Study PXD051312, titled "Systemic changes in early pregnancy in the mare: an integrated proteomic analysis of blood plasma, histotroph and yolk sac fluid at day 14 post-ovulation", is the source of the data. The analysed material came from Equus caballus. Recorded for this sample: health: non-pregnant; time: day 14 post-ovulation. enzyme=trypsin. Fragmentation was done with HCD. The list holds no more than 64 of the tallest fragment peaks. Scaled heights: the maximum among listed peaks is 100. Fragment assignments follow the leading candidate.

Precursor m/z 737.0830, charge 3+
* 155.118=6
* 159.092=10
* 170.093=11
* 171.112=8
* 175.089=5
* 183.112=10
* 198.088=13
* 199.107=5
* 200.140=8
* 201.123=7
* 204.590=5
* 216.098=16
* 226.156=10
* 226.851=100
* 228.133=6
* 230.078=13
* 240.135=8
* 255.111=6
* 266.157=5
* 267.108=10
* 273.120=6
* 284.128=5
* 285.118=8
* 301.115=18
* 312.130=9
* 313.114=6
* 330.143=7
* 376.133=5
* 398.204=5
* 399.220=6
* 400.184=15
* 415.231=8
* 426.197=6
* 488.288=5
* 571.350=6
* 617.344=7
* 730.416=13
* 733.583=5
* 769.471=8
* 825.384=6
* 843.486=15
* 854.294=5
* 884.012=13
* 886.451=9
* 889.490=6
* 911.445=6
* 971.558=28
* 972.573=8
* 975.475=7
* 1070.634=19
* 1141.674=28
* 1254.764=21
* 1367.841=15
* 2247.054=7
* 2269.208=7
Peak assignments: y_4 at 488.288; y_5 at 617.344; y_6 at 730.416; y_8 at 971.558; y_9 at 1070.634; y_10 at 1141.674; y_11 at 1254.764; y_12 at 1367.841; y_14^2 at 769.471; y_16^2 at 884.012; b_3 at 216.098; b_4 at 330.143; b_3-18 at 198.088; b_4-18 at 312.130; b_4-17 at 313.114; b_5-17 at 426.197; b_9-17 at 825.384; internal-GTN-18 at 255.111; internal-GTN at 273.120; internal-NDA at 301.115; internal-NDAV at 400.184
Sequences that fit:
- GGTNINDAVLLAVQLLERANK (confidence 99%)
Calculated monoisotopic mass: 2208.2226 Da; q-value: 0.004; Protein: Inter-alpha-trypsin inhibitor heavy chain 4 (ITIH4, A0A3Q2H3F6); Protein positions: 424-444; Protein's organism: Equus caballus; Stretches of unproven order: G1-T3, N6-D7, A8-V9, Q14-L15, R18-K21